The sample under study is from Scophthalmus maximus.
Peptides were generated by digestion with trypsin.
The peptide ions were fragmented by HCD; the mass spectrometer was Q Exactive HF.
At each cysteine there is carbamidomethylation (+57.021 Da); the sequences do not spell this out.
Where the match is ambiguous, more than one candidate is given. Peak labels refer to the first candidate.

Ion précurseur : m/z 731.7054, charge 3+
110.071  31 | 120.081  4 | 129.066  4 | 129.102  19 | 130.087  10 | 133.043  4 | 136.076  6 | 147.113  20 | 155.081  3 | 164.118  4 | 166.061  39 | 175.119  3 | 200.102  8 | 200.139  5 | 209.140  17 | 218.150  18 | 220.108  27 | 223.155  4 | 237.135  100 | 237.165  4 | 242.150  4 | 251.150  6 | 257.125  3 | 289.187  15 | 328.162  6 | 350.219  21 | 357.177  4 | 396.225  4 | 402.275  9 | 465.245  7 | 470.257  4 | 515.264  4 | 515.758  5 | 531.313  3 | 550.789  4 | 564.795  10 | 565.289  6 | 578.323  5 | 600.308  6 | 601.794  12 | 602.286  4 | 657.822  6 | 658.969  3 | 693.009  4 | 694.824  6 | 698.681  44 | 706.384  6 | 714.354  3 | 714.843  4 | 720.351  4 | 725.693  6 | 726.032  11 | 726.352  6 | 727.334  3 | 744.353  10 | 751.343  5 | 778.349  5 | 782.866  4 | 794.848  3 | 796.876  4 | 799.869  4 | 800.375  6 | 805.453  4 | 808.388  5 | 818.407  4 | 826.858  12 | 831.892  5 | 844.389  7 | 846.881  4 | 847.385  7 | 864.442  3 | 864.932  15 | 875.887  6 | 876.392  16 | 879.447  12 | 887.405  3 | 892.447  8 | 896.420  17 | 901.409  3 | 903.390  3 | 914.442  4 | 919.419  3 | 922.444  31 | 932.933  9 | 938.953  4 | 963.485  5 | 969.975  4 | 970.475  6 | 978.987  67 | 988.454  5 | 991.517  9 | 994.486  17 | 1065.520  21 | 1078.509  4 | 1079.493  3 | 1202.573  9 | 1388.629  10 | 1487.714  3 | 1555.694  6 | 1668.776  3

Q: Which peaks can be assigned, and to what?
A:
* 147.113 = y1
* 218.150 = y2
* 289.187 = y3
* 402.275 = y4
* 531.313 = y5
* 879.447 = y8
* 994.486 = y9
* 1065.520 = y10
* 1202.573 = y11
* 601.794 = y11++
* 1388.629 = y13
* 694.824 = y13++
* 1487.714 = y14
* 744.353 = y14++
* 808.388 = y15++
* 864.932 = y16++
* 922.444 = y17++
* 978.987 = y18++
* 698.681 = y19+++
* 237.135 = b2
* 350.219 = b3
* 465.245 = b4
* 578.323 = b5
* 706.384 = b6
* 805.453 = b7
* 991.517 = b9
* 564.795 = b10++
* 600.308 = b11++
* 657.822 = b12++
* 714.843 = b13++
* 831.892 = b15++
* 896.420 = b16++
* 129.102 = y1-H2O
* 130.087 = y1-NH3
* 200.139 = y2-H2O
* 799.869 = y15-NH3++
* 969.975 = y18-H2O++
* 970.475 = y18-NH3++
* 887.405 = b16-H2O++
* 209.140 = a2
* 725.693 = parent-H2O+++
* 726.032 = parent-NH3+++
* 223.155 = int(HL-CO)
* 242.150 = int(IQ)
* 251.150 = int(HL)
* 357.177 = int(DIQ)
* 470.257 = int(LDIQ)
* 110.071 = imm. H
* 136.076 = imm. Y
* 800.375 = y15-NH3++ M+1

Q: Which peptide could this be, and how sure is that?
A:
1. VHLDIQVGEHAN[Deamidated]NYAEIAAK: 0.98